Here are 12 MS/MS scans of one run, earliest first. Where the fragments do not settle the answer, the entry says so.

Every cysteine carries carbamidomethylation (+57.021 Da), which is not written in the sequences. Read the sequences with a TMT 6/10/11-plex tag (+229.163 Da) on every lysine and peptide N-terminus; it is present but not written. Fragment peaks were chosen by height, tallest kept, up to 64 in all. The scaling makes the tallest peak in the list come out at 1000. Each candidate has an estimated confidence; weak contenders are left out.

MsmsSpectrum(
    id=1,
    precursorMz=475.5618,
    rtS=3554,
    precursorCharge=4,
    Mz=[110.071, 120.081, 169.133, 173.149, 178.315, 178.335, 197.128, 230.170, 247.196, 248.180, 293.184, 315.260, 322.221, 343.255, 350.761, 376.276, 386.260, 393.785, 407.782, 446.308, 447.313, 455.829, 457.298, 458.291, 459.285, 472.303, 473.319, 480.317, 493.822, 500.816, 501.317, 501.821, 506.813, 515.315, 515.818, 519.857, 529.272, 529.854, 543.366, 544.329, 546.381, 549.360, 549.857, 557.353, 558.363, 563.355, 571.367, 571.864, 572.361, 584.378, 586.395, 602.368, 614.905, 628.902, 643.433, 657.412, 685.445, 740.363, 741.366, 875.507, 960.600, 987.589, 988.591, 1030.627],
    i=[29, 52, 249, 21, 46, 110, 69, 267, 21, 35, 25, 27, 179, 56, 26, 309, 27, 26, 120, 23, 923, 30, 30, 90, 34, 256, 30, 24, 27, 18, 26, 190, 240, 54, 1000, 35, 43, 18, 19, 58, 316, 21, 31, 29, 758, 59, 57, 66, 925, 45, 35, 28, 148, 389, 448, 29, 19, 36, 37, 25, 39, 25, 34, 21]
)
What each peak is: internal-PV-28 (169.133); internal-PV (197.128); whole tag (230.170); a(1) (315.260); y(4)^2 (322.221); b(1) (343.255); y(1) (376.276); b(3)^2 (407.782); y(2) (447.313); b(2) (457.298); b(4)^2 (472.303); b(5)-18^2 (506.813); b(5)^2 (515.818); y(3) (546.381); b(6)-18^2 (563.355); b(6)^2 (572.361); b(7)^2 (628.902); y(4) (643.433); b(5) (1030.627)
Top hit: INKESLLPVAK (confident)

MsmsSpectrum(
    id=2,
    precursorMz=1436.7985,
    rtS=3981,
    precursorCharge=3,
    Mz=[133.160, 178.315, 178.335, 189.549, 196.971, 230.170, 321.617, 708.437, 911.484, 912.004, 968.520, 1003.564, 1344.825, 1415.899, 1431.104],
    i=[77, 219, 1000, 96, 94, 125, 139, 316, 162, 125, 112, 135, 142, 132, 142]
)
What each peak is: whole tag (230.170); y(9)^2 (708.437); b(12)^2 (911.484); b(14)^2 (1003.564); y(8) (1344.825); precursor-17^3 (1431.104)
Top hit: NHEEEVKGLQAQIASSGLTVEVDAPKSQDLAK (tentative)

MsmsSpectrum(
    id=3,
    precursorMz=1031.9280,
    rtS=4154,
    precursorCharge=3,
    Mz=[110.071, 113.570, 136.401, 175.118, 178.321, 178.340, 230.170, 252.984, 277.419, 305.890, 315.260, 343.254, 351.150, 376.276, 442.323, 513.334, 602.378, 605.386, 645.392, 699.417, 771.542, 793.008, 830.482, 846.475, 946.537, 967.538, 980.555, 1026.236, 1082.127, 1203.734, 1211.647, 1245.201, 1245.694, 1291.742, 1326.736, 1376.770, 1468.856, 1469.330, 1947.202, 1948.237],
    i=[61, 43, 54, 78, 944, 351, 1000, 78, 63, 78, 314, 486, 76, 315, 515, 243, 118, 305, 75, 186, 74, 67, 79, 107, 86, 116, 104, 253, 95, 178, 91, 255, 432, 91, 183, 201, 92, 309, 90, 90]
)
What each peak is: H immonium (110.071); whole tag (230.170); a(1) (315.260); b(1) (343.254); y(1) (376.276); b(2) (442.323); y(2) (513.334); y(5)^2 (602.378); b(3) (605.386); b(7)^2 (645.392); y(3) (699.417); y(4) (846.475); y(5) (1203.734); y(14)^2 (1245.201); y(14)^2+i (1245.694); y(15)^2 (1326.736)
Top hit: IVYPTEKVNCLDKFWHK (confident)

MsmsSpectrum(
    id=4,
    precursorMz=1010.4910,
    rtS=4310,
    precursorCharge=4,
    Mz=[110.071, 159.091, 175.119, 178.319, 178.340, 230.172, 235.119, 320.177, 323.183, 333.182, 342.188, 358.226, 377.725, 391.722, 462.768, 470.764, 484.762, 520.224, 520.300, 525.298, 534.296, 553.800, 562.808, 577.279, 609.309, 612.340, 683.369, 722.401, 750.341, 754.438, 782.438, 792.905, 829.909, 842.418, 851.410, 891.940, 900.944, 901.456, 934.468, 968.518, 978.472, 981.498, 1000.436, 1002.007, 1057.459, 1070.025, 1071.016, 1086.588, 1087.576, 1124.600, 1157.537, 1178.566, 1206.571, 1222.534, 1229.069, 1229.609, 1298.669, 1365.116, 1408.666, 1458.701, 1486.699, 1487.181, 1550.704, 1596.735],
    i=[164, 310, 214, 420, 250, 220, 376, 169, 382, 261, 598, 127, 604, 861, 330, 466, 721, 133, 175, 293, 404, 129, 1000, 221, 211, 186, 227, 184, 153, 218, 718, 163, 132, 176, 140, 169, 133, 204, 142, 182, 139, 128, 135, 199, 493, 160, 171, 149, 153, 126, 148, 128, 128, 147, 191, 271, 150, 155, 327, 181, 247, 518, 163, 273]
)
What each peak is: H immonium (110.071); W immonium (159.091); y(1) (175.119); whole tag (230.172); b(5)-18^2 (333.182); b(5)^2 (342.188); b(6)^2 (391.722); b(7)^2 (484.762); b(3) (525.298); b(8)^2 (534.296); b(9)-18^2 (553.800); b(9)^2 (562.808); b(10)^2 (612.340); b(5) (683.369); y(6) (750.341); a(6) (754.438); b(6) (782.438); b(7) (968.518); y(8) (1000.436); y(9) (1057.459); y(19)^2 (1070.025); b(9) (1124.600); y(28)^2 (1486.699)
Top hit: GTHTGVWVGVSGSETSEALSRDPETLVGYSMVGCQR (fairly confident)

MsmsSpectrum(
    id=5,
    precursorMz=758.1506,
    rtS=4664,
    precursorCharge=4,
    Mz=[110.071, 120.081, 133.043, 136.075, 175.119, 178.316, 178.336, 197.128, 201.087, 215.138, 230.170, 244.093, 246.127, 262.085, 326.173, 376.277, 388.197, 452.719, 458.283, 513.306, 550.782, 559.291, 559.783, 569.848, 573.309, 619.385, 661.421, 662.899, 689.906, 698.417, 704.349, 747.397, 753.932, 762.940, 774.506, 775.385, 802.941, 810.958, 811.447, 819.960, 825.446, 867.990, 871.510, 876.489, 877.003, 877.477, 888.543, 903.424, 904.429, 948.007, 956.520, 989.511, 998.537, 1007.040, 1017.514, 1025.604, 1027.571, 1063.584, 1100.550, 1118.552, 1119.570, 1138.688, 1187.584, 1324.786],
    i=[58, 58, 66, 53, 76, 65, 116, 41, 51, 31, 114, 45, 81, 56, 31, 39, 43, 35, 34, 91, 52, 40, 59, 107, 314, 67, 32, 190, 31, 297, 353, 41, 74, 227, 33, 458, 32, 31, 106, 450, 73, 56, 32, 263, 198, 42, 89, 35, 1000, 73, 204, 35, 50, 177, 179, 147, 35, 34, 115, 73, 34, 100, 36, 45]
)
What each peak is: H immonium (110.071); C(cam) immonium (133.043); y(1) (175.119); internal-LT-18 (197.128); internal-AE (201.087); internal-LT (215.138); whole tag (230.170); internal-NE (244.093); internal-TC (262.085); b(2) (458.283); y(6)^2 (513.306); y(7)^2 (569.848); b(3) (573.309); y(8)^2 (619.385); y(3) (661.421); y(9)^2 (662.899); y(10)-17^2 (689.906); y(10)^2 (698.417); b(4) (704.349); y(11)-18^2 (753.932); y(11)^2 (762.940); y(4) (774.506); b(5) (775.385); y(12)-18^2 (810.958); y(12)-17^2 (811.447); y(12)^2 (819.960); y(13)-17^2 (867.990); y(5) (888.543); b(6) (904.429); y(14)-17^2 (948.007); y(14)^2 (956.520); a(7) (989.511); y(15)-17^2 (998.537); y(15)^2 (1007.040); b(7) (1017.514); y(6) (1025.604); y(16)^2 (1063.584); b(8)-18 (1100.550); b(8) (1118.552); y(7) (1138.688); y(9) (1324.786)
Top hit: VEDMAELTCLNEASVLHNLKER (confident)

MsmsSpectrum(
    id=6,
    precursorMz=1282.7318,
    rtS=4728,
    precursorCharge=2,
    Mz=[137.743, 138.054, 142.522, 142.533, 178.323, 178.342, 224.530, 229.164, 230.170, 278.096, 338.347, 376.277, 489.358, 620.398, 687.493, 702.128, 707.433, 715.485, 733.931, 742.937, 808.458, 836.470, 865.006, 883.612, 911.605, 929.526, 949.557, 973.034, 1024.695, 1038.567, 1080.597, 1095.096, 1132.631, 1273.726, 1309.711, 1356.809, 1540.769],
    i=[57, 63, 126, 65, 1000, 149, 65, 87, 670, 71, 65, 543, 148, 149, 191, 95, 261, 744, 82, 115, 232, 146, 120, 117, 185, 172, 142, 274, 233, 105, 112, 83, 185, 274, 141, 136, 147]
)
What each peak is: whole tag (230.170); y(1) (376.277); y(2) (489.358); y(3) (620.398); a(3) (687.493); y(4) (707.433); b(3) (715.485); b(10)-18^2 (733.931); b(10)^2 (742.937); b(11)^2 (808.458); y(5) (836.470); b(12)^2 (865.006); a(5) (883.612); b(5) (911.605); b(13)^2 (929.526); y(6) (949.557); b(14)^2 (973.034); b(6) (1024.695); b(15)^2 (1038.567); y(7) (1080.597); b(16)^2 (1095.096); y(16)^2 (1132.631); precursor-18^2 (1273.726); y(9) (1309.711); b(9) (1356.809); y(11) (1540.769)
Top hit: AGKPVICATQMLESMIK (confident)

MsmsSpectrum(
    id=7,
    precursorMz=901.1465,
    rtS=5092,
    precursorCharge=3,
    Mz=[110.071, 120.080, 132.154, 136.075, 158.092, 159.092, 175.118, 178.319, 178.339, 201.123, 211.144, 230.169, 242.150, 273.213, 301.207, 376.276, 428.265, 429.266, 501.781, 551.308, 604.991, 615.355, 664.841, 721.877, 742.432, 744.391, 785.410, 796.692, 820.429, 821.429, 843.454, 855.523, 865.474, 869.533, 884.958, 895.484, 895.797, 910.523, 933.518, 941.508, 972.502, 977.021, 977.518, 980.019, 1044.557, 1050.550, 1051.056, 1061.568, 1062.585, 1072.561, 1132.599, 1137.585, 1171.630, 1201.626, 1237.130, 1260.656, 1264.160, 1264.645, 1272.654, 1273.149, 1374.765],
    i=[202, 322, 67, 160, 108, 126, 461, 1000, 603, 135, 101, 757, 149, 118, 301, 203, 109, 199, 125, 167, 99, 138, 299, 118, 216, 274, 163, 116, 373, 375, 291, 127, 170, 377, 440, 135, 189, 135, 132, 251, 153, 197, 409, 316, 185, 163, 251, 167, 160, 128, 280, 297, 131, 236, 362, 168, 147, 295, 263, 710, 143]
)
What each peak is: F immonium (120.080); y(1)-17 (158.092); W immonium (159.092); y(1) (175.118); whole tag (230.169); a(1) (273.213); b(1) (301.207); b(2) (429.266); b(3) (615.355); b(9)^2 (664.841); b(4) (744.391); b(11)^2 (785.410); y(7) (820.429); y(7)+i (821.429); b(5) (843.454); y(15)^2 (865.474); b(13)^2 (884.958); precursor-17^3 (895.484); y(8) (933.518); b(14)^2 (941.508); b(6) (972.502); b(15)^2 (977.021); b(15)^2+i (977.518); y(9)-17 (1044.557); b(16)^2 (1050.550); b(16)^2+i (1051.056); y(9) (1061.568); y(10) (1132.599); y(11) (1260.656); b(20)^2 (1264.160)
Top hit: AQWEVERAELQAQIAFLQGER (confident)

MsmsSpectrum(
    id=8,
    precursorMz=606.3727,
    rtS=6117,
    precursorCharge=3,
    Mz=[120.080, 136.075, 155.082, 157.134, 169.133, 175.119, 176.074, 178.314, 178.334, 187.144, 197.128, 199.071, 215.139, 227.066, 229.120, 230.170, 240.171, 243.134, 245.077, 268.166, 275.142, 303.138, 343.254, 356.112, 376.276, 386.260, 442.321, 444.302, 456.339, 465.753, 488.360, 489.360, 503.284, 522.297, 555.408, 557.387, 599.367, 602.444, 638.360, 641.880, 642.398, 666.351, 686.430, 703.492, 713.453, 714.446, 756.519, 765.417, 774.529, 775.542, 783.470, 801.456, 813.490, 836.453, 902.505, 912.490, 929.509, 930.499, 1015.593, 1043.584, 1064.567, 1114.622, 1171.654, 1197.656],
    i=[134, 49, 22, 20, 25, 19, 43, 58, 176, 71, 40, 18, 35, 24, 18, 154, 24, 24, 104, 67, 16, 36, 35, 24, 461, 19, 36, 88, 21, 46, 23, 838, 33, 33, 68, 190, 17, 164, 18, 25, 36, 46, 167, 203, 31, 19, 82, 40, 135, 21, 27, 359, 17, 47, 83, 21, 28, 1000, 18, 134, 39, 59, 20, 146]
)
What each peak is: internal-TI-28 (187.144); internal-TI-18 (197.128); internal-TI (215.139); internal-ED-18 (227.066); whole tag (230.170); internal-IE (243.134); internal-ED (245.077); y(1) (376.276); b(2) (444.302); y(2) (489.360); b(3) (557.387); y(3) (602.444); b(4) (686.430); y(4) (703.492); y(5)-18 (756.519); y(5) (774.529); b(5) (801.456); a(6) (902.505); b(6)-18 (912.490); b(6) (930.499); a(7) (1015.593); b(7) (1043.584); b(8) (1114.622); b(9)-18 (1197.656)
Top hit: TLIEDEIATILK (confident)

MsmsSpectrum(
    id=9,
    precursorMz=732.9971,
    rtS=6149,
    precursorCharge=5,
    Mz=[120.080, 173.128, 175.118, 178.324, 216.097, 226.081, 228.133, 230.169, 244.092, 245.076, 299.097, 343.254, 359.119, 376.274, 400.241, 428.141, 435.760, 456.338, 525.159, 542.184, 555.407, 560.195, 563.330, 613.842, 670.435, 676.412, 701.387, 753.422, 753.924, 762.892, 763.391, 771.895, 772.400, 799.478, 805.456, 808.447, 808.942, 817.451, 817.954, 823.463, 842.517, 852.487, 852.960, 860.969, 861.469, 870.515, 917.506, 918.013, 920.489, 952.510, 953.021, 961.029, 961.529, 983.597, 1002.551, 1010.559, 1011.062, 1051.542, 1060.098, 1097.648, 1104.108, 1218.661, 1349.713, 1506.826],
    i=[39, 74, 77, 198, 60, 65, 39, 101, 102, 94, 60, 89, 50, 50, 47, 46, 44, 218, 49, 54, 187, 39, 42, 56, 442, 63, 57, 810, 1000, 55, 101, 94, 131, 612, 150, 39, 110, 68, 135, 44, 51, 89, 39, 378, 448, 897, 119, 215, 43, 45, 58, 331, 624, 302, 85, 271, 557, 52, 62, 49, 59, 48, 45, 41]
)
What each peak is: F immonium (120.080); y(1) (175.118); internal-SQ (216.097); internal-NE-18 (226.081); internal-IN (228.133); whole tag (230.169); internal-NE (244.092); internal-DE (245.076); b(1) (343.254); internal-NED (359.119); b(2) (456.338); b(3) (555.407); y(4) (563.330); b(4) (670.435); y(5) (676.412); internal-PKMD (701.387); y(10)^2 (753.422); y(10)^2+i (753.924); b(5) (799.478); y(6) (805.456); y(11)-18^2 (808.447); y(11)-17^2 (808.942); y(11)^2 (817.451); a(6) (842.517); y(12)^2 (860.969); y(12)^2+i (861.469); b(6) (870.515); y(13)^2 (917.506); y(13)^2+i (918.013); y(7) (920.489); y(14)-17^2 (952.510); y(14)^2 (961.029); y(14)^2+i (961.529); b(7) (983.597); y(15)^2 (1010.559); y(15)^2+i (1011.062); y(16)^2 (1060.098); b(8) (1097.648)
Top hit: LIVDEAINEDNSVVSLSQPKMDELQLFR (confident)

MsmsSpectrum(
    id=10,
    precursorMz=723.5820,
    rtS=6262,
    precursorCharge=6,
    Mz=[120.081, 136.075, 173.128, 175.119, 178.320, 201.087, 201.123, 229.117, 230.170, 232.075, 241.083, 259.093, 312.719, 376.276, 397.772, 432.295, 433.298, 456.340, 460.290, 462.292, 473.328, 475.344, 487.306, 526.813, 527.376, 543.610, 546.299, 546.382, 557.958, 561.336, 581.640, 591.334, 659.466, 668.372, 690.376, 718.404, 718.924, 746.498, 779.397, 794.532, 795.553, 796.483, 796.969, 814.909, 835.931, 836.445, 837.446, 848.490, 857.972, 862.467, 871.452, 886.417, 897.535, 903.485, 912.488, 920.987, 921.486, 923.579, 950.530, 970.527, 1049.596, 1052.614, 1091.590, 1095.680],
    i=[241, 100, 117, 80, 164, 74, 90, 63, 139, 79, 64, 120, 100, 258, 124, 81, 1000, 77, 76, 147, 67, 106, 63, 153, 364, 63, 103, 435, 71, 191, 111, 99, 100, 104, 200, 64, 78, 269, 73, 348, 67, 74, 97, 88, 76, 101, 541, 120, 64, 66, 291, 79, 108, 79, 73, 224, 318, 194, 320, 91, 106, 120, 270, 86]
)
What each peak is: whole tag (230.170); y(1) (376.276); y(2) (433.298); b(2) (456.340); b(3) (527.376); y(3) (546.382); y(4) (659.466); y(5) (746.498); b(6) (794.532); internal-PNNKI (796.483); internal-PNNKIT (897.535); b(7) (923.579); b(8) (1052.614)
Top hit: LIAPVAEEEATVPNNKITVVGVGQVGMACAISILGK (fairly confident)

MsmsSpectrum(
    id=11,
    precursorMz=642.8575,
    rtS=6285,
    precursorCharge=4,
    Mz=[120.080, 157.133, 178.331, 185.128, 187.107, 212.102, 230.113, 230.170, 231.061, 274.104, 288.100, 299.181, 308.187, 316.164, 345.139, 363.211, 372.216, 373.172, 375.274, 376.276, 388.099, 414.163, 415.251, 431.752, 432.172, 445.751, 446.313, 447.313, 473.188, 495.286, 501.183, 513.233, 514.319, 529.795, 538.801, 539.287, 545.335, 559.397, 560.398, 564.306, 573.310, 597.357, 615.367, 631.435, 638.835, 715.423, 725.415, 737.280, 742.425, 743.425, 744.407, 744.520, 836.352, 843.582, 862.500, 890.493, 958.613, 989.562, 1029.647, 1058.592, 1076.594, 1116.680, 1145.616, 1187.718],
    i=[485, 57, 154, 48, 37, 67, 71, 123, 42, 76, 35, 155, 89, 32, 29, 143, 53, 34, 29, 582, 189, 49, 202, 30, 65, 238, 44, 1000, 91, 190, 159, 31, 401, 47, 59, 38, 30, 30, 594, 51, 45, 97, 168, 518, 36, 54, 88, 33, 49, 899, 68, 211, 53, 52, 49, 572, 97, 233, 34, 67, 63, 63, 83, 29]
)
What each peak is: F immonium (120.080); internal-LA-28 (157.133); internal-LA (185.128); internal-VS (187.107); internal-TQ-18 (212.102); internal-TQ (230.113); whole tag (230.170); internal-SAD (274.104); internal-ASAD (345.139); internal-SADV (373.172); y(1) (376.276); b(2) (415.251); y(2) (447.313); b(3) (514.319); y(3) (560.398); b(4)-18 (597.357); b(4) (615.367); y(4) (631.435); b(5)-18 (725.415); b(5) (743.425); y(5) (744.520); y(6) (843.582); a(6) (862.500); b(6) (890.493); y(7) (958.613); b(7) (989.562); y(8) (1029.647); b(8)-18 (1058.592); b(8) (1076.594); y(9) (1116.680); b(9)-18 (1145.616); y(10) (1187.718)
Top hit: NAVTQFVSSMSASADVLALAK (confident)

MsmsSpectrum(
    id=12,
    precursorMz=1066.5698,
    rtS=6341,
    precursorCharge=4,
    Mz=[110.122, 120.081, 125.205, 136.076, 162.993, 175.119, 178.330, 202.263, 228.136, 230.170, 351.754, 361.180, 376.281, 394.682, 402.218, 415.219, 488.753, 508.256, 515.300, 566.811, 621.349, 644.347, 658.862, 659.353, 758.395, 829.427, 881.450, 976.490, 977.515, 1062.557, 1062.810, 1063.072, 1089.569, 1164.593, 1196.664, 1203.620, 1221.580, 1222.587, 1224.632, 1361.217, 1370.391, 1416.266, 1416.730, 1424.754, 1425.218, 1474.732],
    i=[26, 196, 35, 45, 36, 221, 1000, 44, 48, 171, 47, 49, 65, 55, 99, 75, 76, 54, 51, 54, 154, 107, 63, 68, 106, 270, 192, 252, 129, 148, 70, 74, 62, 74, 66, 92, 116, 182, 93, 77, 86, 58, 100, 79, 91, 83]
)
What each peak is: F immonium (120.081); Y immonium (136.076); whole tag (230.170); y(1) (376.281); b(2) (402.218); b(3) (515.300); b(4) (644.347); b(5) (758.395); b(6) (829.427); b(7) (976.490); b(8) (1089.569); b(9) (1203.620); y(19)^2 (1424.754); y(10) (1474.732)
Top hit: GDLENAFLNLVQCIQNKPLYFADRLYDSMK (fairly confident)

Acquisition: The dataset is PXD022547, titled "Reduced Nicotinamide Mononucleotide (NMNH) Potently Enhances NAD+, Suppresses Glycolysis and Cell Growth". The sample was prepared from Homo sapiens. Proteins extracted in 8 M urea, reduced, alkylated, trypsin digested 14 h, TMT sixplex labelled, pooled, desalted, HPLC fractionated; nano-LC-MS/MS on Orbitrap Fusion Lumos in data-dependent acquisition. Conditions of this sample: material: cultured cells. Digestion: trypsin. MS instrument: Orbitrap Fusion Lumos | fragmentation: HCD.